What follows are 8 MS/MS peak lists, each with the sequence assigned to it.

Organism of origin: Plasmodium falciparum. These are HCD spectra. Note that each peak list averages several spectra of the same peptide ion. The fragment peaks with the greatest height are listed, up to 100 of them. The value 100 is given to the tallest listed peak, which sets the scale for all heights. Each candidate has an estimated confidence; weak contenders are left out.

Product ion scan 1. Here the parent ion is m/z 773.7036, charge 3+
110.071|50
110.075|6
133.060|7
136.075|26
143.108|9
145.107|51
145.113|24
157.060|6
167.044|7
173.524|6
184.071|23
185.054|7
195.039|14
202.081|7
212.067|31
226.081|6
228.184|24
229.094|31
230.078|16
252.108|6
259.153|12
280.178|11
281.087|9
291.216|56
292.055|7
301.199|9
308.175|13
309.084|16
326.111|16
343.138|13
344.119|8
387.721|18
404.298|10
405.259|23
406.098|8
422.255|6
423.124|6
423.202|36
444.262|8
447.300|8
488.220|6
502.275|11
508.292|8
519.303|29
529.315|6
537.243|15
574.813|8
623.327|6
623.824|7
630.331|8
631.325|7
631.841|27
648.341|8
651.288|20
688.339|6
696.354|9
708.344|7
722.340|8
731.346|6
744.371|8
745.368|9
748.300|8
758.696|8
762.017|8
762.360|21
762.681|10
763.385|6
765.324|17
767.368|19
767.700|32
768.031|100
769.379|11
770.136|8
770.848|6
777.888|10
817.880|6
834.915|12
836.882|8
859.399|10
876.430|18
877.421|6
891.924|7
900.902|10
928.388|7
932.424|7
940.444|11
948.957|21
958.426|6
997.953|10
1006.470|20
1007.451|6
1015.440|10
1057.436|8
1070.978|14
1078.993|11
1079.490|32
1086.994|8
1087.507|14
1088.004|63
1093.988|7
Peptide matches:
- [iTRAQ4plex]-YDNNNYENK[iTRAQ4plex]NNENNK[iTRAQ4plex] (0.99)
Modifications: an iTRAQ 4-plex tag on the N-terminus, an iTRAQ 4-plex tag on K9 and an iTRAQ 4-plex tag on K15
Cleavages seen: 13 of 14
Order not shown by the fragments: none
Peak annotations:
p-NH3+++ 768.03
y1 291.22
cleaved tag 145.11
b2 423.20
p-H2O+++ 767.70
int NN 229.09
y3 519.30
y8++ 631.84
imm. Y 136.08
y2 405.26
y13++ 948.96
b4 651.29
y14++ 1006.47
y6 876.43
b5 765.32
int DN 230.08
b3 537.24
b1 308.18
int NNN 343.14
y11++ 834.92
y13-NH3++ 940.44
y10-NH3++ 769.38
a1 280.18
y3-NH3 502.28
y14-NH3++ 997.95
y10++ 777.89
b12++ 900.90
y6-NH3 859.40
y5-NH3 745.37
y9++ 696.35
y7++ 574.81
y4-H2O 630.33
y5-H2O 744.37
y4 648.34
b9++ 722.34
int DNN 344.12
b7 1057.44
b5-NH3 748.30
b6 928.39
int DN-CO 202.08
y8-NH3++ isotope 623.82
y12++ 891.92
y4-NH3 631.33
y8-NH3++ 623.33
b10-NH3++ 770.85
y6 isotope 877.42

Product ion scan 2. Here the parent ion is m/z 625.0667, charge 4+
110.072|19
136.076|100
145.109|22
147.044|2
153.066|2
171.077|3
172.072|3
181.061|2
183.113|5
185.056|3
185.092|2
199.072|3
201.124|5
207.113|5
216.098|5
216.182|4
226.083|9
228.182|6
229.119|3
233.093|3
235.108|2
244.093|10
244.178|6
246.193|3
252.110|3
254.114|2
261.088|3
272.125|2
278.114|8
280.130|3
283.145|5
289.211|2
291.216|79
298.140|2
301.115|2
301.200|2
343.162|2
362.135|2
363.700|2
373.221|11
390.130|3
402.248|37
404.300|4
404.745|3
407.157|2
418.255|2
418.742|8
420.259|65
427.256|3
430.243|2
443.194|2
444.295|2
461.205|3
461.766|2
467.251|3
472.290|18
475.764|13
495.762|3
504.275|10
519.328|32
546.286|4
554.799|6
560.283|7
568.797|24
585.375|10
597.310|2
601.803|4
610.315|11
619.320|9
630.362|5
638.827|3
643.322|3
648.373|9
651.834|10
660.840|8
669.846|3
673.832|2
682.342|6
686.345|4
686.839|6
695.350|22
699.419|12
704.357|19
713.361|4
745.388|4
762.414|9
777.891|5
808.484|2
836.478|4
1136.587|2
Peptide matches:
- [iTRAQ4plex]-VEVLNHNGETTSFYNEVEK[iTRAQ4plex] (0.99)
Modifications: an iTRAQ 4-plex tag on the N-terminus and an iTRAQ 4-plex tag on K19
Cleavages seen: 17 of 18
Order not shown by the fragments: F13-Y14
Peak annotations:
imm. Y 136.08
y1 291.22
y2 420.26
y2-H2O 402.25
y3 519.33
b9++ 568.80
cleaved tag 145.11
b12-H2O++ 704.36
imm. H 110.07
b3 472.29
b7++ 475.76
b5 699.42
b2 373.22
b10-H2O++ 610.32
b8++ 504.28
b4 585.38
int NE 244.09
b10++ 619.32
y5 762.41
y4 648.37
int NE-H2O 226.08
int YN 278.11
b6++ 418.74
b11-H2O++ 660.84
b9-NH3++ 560.28
b1 244.18
int EV-CO 201.12
y4-H2O 630.36
int NE-CO 216.10
b13-H2O++ 777.89
int SF-CO 207.11
a1 216.18
y5-NH3 745.39
b6 836.48
b12++ 713.36
int NH 252.11
b11++ 669.85
int NG 172.07
int EV 229.12
b8-NH3++ 495.76
b7-NH3++ 467.25
a3 444.30
int YNE 407.16
b9 1136.59
int SF 235.11
int NGE 301.12
int NEV 343.16
a6 808.48

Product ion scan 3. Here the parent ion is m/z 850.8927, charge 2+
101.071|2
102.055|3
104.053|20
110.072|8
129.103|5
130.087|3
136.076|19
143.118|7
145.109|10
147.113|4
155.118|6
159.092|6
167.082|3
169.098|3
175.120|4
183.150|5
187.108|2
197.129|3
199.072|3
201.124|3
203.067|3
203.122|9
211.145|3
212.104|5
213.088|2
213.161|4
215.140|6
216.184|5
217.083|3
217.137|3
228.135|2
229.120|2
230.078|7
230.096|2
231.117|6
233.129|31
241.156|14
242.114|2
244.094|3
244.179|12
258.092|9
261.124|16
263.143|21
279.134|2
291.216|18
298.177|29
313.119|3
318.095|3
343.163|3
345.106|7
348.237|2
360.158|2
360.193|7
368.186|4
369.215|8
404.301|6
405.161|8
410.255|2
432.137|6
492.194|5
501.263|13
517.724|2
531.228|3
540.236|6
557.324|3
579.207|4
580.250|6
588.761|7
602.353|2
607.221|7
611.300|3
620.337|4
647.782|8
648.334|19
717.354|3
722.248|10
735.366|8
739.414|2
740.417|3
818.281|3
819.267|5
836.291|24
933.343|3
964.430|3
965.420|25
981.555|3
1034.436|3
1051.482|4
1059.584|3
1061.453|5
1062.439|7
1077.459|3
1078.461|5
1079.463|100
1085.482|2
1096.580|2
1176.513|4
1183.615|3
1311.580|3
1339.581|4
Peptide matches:
- [iTRAQ4plex]-VPC[Carbamidomethyl]FSDDNPYVML (0.99)
Modifications: an iTRAQ 4-plex tag on the N-terminus and carbamidomethylation on C3
Cleavages seen: 9 of 12
Order not shown by the fragments: P2-C3, M12-L13
Peak annotations:
b8 1079.46
b7 965.42
y2 263.14
imm. M 104.05
imm. Y 136.08
b4 648.33
b3 501.26
b1 244.18
int PC[Carbamidomethyl]FSDD 722.25
cleaved tag 145.11
b5 735.37
int PC[Carbamidomethyl]F 405.16
b8-NH3 1062.44
int PC[Carbamidomethyl]FSD 607.22
int PYV 360.19
int DDN 345.11
int SDDN 432.14
b8-H2O 1061.45
int PC[Carbamidomethyl]FS 492.19
a1 216.18
b10 1339.58
a8 1051.48
b9 1176.51
a4 620.34
a10 1311.58
int SDD 318.10
b5-H2O 717.35

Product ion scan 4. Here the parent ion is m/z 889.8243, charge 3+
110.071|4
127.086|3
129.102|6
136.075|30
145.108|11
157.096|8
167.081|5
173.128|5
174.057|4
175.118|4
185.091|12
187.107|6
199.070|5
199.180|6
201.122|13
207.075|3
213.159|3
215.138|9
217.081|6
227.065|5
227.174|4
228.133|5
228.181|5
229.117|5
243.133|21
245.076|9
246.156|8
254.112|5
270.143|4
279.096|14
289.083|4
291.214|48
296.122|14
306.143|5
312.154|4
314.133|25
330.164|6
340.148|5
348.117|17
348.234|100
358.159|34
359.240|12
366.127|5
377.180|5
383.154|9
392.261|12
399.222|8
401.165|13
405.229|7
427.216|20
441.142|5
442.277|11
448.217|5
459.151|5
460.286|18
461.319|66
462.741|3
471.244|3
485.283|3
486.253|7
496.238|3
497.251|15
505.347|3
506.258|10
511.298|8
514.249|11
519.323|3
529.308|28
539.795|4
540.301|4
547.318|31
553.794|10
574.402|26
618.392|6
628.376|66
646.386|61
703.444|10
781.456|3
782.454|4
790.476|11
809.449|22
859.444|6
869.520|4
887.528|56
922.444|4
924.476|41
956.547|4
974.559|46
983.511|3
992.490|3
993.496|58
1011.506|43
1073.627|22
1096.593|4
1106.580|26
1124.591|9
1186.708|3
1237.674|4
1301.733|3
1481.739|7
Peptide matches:
- [iTRAQ4plex]-TLTSVYDSILEDIVSPSEIIGK[iTRAQ4plex] (0.99)
Modifications: an iTRAQ 4-plex tag on the N-terminus and an iTRAQ 4-plex tag on K22
Cleavages seen: 21 of 21
Order not shown by the fragments: none
Peak annotations:
y2 348.23
b5-H2O 628.38
y3 461.32
b5 646.39
b8-H2O 993.50
y7 887.53
y1 291.21
y8 974.56
b8 1011.51
b7 924.48
int LED 358.16
b4 547.32
imm. Y 136.08
b4-H2O 529.31
y4 574.40
b9-H2O 1106.58
int PSE 314.13
b6 809.45
y9 1073.63
int LE 243.13
int PSEI 427.22
b3 460.29
int YDS-H2O 348.12
int YD 279.10
int PSE-H2O 296.12
int SPSE 401.17
int SI 201.12
int SP 185.09
b2 359.24
cleaved tag 145.11
y6 790.48
b3-H2O 442.28
y5 703.44
int LT 215.14
int ED 245.08
b9 1124.59
int SP-CO 157.10
b1 246.16
b12 1481.74
int SE 217.08
a5 618.39
int IL-CO 199.18
int SV 187.11
int SEI 330.16
int DI 229.12
int SP-H2O 167.08
int SE-H2O 199.07
int LED-H2O 340.15
int ED-H2O 227.07
int SI-CO 173.13
int YDS 366.13
int PSEII 540.30
int SEI-H2O 312.15
a9 1096.59
int IL 227.17
b10 1237.67
y7-H2O 869.52
y8-H2O 956.55
a6 781.46
int IV 213.16
y10 1186.71
a4 519.32
y11 1301.73
int ILED 471.24
a8 983.51

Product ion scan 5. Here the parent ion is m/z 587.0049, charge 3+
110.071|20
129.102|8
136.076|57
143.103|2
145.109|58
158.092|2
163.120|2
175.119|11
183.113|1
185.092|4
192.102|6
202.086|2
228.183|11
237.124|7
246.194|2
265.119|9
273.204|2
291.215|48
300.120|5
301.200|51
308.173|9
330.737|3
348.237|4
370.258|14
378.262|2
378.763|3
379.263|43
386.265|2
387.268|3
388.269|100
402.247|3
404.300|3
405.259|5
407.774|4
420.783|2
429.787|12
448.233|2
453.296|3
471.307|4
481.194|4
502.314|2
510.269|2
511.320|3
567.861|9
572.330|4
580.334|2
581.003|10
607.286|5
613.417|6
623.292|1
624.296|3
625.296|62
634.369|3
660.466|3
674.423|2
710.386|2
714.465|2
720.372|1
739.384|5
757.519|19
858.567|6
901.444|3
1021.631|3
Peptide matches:
- [iTRAQ4plex]-YTTDIYTPK[iTRAQ4plex]PK[iTRAQ4plex] (0.99)
Modifications: an iTRAQ 4-plex tag on the N-terminus, an iTRAQ 4-plex tag on K9 and an iTRAQ 4-plex tag on K11
Cleavages seen: 9 of 10
Order not shown by the fragments: none
Peak annotations:
y2 388.27
b4 625.30
cleaved tag 145.11
imm. Y 136.08
y1 291.22
y4++ 379.26
y4 757.52
y2-H2O 370.26
y5++ 429.79
p-H2O+++ 581.00
b1 308.17
y7++ 567.86
int YT 265.12
int YT-CO 237.12
y5 858.57
b4-H2O 607.29
int TPK[iTRAQ4plex] 471.31
b6 901.44
y3 660.47
y3++ 330.74
int TPK[iTRAQ4plex]-H2O 453.30
y6++ 511.32
y6 1021.63
int YTPK[iTRAQ4plex] 634.37
b3 510.27
y5-H2O++ 420.78
y6-H2O++ 502.31
y1-H2O 273.20
b5-H2O 720.37

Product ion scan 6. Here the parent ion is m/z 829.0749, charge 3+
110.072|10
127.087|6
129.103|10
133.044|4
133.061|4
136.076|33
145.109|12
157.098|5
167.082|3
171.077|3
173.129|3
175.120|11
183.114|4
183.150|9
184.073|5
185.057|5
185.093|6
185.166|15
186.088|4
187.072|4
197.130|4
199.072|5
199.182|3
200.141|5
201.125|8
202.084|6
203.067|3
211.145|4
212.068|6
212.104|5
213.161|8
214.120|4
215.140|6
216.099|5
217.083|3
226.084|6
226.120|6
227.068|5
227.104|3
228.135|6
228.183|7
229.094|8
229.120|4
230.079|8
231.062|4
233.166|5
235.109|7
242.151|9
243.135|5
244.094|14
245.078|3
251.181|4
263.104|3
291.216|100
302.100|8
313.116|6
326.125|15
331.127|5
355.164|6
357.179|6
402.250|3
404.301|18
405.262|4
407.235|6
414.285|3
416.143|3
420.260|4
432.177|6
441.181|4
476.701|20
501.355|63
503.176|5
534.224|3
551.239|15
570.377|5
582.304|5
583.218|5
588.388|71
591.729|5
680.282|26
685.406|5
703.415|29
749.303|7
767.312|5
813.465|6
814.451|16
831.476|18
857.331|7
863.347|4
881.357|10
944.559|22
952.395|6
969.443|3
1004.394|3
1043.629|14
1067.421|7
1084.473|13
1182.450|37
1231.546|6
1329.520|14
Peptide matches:
- [iTRAQ4plex]-T[Phospho]PQESNADDFIVIQDSPIK[iTRAQ4plex] (0.99)
Modifications: an iTRAQ 4-plex tag on the N-terminus, phosphorylation on T1 and an iTRAQ 4-plex tag on K19
Cleavages seen: 17 of 18
Order not shown by the fragments: P2-Q3
Peak annotations:
y1 291.22
y4 588.39
y3 501.36
b9 1182.45
y5 703.42
b4 680.28
y7 944.56
y6 831.48
y2 404.30
y6-NH3 814.45
int IV-CO 185.17
b1 326.13
b3 551.24
y8 1043.63
int QD 244.09
b10 1329.52
b9-H3PO4 1084.47
cleaved tag 145.11
b6 881.36
int PI-CO 183.15
int IQ 242.15
int ADD 302.10
int IV 213.16
b5-H2O 749.30
int DF-CO 235.11
b8 1067.42
b7 952.40
b10-H3PO4 1231.55
int PQ 226.12
int PQE 355.16
y6-H2O++ 407.24
int ESN-H2O 313.12
int SN 202.08
y6-H2O 813.47
int IQD 357.18
int SP 185.09
b4-H3PO4 582.30
y5-H2O 685.41
int QD-CO 216.10
int SP-CO 157.10
int ESN 331.13
int SN-H2O 184.07
y4-H2O 570.38
int ES-H2O 199.07
b5 767.31
int DS-H2O 185.06
int AD 187.07
int DD 231.06
int NA 186.09
y3++ 251.18
b6-H2O 863.35
int PI 211.15
int NADD 416.14
int DF 263.10
int ES 217.08
int SP-H2O 167.08
b8-H3PO4 969.44
int DS 203.07

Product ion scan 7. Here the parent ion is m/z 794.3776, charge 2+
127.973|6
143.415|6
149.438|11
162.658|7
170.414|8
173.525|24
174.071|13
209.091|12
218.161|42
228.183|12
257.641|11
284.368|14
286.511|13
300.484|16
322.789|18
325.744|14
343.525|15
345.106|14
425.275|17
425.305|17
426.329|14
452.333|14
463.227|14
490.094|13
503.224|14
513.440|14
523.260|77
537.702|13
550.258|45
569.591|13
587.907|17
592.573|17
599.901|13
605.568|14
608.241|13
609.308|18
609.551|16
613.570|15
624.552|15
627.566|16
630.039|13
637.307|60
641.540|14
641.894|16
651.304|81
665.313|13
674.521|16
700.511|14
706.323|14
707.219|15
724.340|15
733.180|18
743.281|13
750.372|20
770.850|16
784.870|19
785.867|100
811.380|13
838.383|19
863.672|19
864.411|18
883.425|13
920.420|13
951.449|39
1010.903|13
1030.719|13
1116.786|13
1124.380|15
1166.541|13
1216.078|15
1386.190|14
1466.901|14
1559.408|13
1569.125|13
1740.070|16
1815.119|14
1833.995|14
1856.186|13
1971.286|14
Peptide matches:
- [iTRAQ4plex]-TYNNSNVTSSSNR (0.99)
Modifications: an iTRAQ 4-plex tag on the N-terminus
Cleavages seen: 7 of 12
Order not shown by the fragments: T1-N3, S10-R13
Peak annotations:
p-NH3++ 785.87
y6 651.30
b3 523.26
b4 637.31
y5 550.26
a1 218.16
y9 951.45
y7 750.37
b6 838.38
y8 864.41
a4 609.31
b5 724.34
b5-H2O 706.32
y4 463.23
b7-NH3 920.42

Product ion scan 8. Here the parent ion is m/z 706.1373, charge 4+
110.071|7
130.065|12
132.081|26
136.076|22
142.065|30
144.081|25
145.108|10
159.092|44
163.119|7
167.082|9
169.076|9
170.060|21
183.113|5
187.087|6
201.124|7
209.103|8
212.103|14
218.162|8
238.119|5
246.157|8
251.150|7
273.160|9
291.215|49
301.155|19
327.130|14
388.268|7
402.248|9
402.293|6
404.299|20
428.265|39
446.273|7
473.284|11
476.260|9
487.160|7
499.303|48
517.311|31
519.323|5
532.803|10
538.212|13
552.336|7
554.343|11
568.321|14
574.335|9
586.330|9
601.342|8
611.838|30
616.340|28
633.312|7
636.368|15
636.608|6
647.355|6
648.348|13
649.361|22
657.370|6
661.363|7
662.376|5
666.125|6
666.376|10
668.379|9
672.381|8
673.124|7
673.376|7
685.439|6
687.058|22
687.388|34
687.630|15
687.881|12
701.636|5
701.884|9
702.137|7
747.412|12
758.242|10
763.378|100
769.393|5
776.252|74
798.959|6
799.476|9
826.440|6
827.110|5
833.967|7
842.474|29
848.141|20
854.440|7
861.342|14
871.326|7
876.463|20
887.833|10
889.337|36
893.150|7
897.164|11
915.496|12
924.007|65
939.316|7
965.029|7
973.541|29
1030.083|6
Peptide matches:
- [iTRAQ4plex]-TVTAMDIVYSLK[iTRAQ4plex]RQGRTLYGFGG (0.99)
Modifications: an iTRAQ 4-plex tag on the N-terminus and an iTRAQ 4-plex tag on K12
Cleavages seen: 12 of 22
Order not shown by the fragments: L11-G20
Peak annotations:
b6 763.38
y15++ 924.01
b4-H2O 499.30
b3-H2O 428.27
y17+++ isotope 687.39
b4 517.31
y14++ 842.47
y16++ 973.54
y15+++ 616.34
y17+++ 687.06
imm. Y 136.08
y16+++ 649.36
b20+++ 848.14
b7 876.46
b5 648.35
y15-NH3++ 915.50
b21+++ 897.16
cleaved tag 145.11
p-NH3++++ 701.88
a1 218.16
b1 246.16
p-NH3++++ isotope 702.14
b3 446.27
y16-NH3++ 965.03
y14-NH3++ 833.97
y17++ 1030.08
y21+++ 826.44
y13++ 798.96
p-H2O++++ 701.64